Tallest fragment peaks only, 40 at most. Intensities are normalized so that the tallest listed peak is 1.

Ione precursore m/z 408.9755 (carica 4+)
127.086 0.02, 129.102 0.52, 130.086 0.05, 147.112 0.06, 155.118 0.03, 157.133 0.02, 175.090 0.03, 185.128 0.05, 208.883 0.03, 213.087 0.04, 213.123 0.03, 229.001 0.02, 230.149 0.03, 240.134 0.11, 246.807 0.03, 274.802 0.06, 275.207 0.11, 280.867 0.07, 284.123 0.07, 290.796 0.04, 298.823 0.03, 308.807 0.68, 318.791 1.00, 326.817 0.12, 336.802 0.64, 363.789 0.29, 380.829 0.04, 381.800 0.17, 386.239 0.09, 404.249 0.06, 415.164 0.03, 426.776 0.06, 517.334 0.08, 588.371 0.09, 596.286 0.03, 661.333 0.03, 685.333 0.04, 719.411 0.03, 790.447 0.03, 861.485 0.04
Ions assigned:
mz,ion
147.112,y1+
275.207,y2+
404.249,y3+
517.334,y4+
588.371,y5+
719.411,y6+
790.447,y7+
861.485,y8+
230.149,b2+
129.102,y1-H2O+
130.086,y1-NH3+
386.239,y3-H2O+
213.123,b2-NH3+
Best match: KTPDAMKAAMALEKK - 0.90
Matched intensity: 24%
Backbone bonds with an ion: 9 of 14
Source protein: Ferritin light chain (FTL, P02792)
Location: 92-106
Taxon: Homo sapiens

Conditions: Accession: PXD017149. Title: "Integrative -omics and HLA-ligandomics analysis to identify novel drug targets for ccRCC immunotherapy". Sample organism: Homo sapiens. Recorded for this sample: material: tumor tissue; clinical group: clear cell renal cell carcinoma; extract: HLA class II peptides (Tü39 and L243 immunoprecipitation). Enzyme: none (no digestion step). The mass spectrometer used was LTQ Orbitrap, with HCD as the fragmentation method.